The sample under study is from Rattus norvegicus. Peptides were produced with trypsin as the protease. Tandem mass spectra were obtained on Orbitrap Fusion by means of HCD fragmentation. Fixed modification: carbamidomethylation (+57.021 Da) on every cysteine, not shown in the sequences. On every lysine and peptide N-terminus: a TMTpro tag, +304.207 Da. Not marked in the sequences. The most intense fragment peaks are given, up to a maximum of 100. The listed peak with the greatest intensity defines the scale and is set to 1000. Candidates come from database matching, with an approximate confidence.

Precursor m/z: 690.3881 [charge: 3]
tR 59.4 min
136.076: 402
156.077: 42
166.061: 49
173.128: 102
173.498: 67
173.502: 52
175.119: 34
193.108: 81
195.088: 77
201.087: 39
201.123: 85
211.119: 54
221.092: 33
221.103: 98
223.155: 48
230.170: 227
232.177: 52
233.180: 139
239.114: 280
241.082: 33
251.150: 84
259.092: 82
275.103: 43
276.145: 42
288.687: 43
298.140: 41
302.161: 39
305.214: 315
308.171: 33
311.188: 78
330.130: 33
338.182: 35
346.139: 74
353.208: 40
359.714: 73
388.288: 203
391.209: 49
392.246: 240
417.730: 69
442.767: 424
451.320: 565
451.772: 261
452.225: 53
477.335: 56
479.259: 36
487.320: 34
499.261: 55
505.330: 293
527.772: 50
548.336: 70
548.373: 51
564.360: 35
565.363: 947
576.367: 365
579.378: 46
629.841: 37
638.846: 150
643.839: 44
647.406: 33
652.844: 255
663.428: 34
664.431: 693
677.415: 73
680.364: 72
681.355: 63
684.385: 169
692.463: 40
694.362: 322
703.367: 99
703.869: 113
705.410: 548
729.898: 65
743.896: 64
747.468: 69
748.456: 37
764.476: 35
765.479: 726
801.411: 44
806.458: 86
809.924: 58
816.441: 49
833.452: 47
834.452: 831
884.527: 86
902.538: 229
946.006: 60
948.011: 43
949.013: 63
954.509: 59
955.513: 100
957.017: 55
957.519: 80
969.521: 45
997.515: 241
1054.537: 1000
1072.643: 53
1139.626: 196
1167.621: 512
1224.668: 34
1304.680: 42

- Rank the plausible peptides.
  SLAEEYGLHTVNK, probability 99%

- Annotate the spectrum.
  451.320 [y1]; 565.363 [y2]; 664.431 [y3]; 765.479 [y4]; 902.538 [y5]; 451.772 [y5^2]; 1072.643 [y7]; 392.246 [b1]; 505.330 [b2]; 576.367 [b3]; 705.410 [b4]; 834.452 [b5]; 997.515 [b6]; 1054.537 [b7]; 1167.621 [b8]; 1304.680 [b9]; 652.844 [b9^2]; 703.367 [b10^2]; 809.924 [b12^2]; 548.336 [y2-NH3]; 647.406 [y3-NH3]; 747.468 [y4-H2O]; 748.456 [y4-NH3]; 884.527 [y5-H2O]; 442.767 [y5-H2O^2]; 487.320 [b2-H2O]; 816.441 [b5-H2O]; 643.839 [b9-H2O^2]; 694.362 [b10-H2O^2]; 743.896 [b11-H2O^2]; 801.411 [b12-NH3^2]; 477.335 [a2]; 548.373 [a3]; 677.415 [a4]; 806.458 [a5]; 969.521 [a6]; 1139.626 [a8]; 684.385 [precursor-H2O^3]; 173.128 [int(TV-CO)]; 201.087 [int(AE)]; 201.123 [int(TV)]; 211.119 [int(HT-CO)]; 221.092 [int(YG)]; 221.103 [int(HT-H2O)]; 223.155 [int(LH-CO)]; 239.114 [int(HT)]; 241.082 [int(EE-H2O)]; 251.150 [int(LH)]; 259.092 [int(EE)]; 308.171 [int(GLH)]; 330.130 [int(AEE)]; 338.182 [int(HTV)]; 452.225 [int(HTVN)]; 136.076 [immonium Y]; 305.214 [tag ion]; 703.869 [b10^2 M+1]

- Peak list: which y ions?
  y1, y2, y3, y4, y5 and y7.